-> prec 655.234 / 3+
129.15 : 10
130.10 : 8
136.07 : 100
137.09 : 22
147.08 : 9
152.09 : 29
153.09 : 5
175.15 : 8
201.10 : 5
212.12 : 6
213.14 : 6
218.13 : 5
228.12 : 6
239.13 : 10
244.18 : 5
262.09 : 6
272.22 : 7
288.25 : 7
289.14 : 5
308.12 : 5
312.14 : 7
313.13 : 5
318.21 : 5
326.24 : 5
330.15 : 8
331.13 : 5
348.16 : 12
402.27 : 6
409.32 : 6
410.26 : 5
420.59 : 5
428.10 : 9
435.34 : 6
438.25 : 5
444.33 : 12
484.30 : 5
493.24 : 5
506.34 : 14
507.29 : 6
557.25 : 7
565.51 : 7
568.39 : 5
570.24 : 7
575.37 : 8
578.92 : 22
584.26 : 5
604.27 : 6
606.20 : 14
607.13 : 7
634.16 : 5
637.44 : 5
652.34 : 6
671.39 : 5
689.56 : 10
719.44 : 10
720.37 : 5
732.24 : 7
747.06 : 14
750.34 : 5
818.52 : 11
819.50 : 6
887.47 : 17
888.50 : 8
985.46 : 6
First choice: no reliable match

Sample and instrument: Species: Mus musculus. The instrument used was Orbitrap Fusion Lumos. MS2 resolution: low (0.5 m/z tolerance).